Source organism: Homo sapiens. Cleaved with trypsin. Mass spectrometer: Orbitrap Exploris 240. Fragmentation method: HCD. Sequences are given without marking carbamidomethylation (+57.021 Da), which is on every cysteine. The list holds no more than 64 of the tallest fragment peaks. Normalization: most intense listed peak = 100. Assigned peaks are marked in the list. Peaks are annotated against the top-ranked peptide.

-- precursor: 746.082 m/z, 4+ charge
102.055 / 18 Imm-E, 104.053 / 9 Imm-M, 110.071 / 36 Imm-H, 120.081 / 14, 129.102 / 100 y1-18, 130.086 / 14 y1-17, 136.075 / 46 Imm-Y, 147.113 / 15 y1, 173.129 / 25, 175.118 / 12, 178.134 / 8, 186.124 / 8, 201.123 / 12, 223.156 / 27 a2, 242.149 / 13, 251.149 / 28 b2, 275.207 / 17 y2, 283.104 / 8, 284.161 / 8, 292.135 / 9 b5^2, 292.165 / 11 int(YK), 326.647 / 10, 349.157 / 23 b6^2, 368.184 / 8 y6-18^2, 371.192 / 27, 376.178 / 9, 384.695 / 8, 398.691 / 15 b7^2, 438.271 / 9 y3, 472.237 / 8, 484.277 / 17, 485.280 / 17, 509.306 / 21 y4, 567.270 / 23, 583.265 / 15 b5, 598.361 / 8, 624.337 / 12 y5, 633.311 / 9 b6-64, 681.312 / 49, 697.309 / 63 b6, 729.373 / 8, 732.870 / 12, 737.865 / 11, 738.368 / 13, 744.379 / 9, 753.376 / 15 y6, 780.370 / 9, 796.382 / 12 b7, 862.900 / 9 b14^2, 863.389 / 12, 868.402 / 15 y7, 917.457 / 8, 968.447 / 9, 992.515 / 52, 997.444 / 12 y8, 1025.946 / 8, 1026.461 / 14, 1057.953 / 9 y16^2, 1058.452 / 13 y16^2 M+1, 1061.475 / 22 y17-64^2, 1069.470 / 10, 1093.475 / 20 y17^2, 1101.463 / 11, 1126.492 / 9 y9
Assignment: HIM[Oxidation]GQNVADYM[Oxidation]RYLMEEDEDAYKK [medium, 80%] or HIM[Oxidation]GQNVADYMRYLM[Oxidation]EEDEDAYKK [very low, 20%]
Protein's organism: Homo sapiens | Measured neutral mass: 2980.299 Da